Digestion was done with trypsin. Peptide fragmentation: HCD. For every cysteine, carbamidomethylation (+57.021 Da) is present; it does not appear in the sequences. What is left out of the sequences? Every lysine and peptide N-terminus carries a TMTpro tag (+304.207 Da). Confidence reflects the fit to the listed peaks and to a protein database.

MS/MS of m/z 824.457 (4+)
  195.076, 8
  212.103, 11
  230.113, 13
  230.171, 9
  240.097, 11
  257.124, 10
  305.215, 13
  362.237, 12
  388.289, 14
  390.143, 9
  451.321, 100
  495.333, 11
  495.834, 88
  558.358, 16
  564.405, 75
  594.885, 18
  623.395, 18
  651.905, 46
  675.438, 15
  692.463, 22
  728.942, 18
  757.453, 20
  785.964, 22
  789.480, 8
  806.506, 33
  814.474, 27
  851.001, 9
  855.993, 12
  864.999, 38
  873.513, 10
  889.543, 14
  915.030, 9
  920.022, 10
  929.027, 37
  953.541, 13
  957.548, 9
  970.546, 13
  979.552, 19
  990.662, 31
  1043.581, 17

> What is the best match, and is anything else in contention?
* GPVKPTGGPGGGGTQTQQQM(ox)NQLK	99%

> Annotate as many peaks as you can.
GGP internal 212.103
TQ internal 230.113
QQ internal 257.124
tag ion 305.215
b1 362.237
QM(ox)N internal 390.143
y1 451.321
b4++ 495.834
b3 558.358
y2 564.405
b6++ 594.885
b7++ 623.395
b8++ 651.905
y3-NH3 675.438
y3 692.463
b10++ 728.942
b11++ 757.453
b12++ 785.964
y4-NH3 789.480
y4 806.506
b13++ 814.474
b14-H2O++ 855.993
b14++ 864.999
y5-CH4SO 889.543
b15-H2O++ 920.022
b15++ 929.027
y5 953.541
b16-H2O++ 970.546
b16++ 979.552
b4 990.662
b17++ 1043.581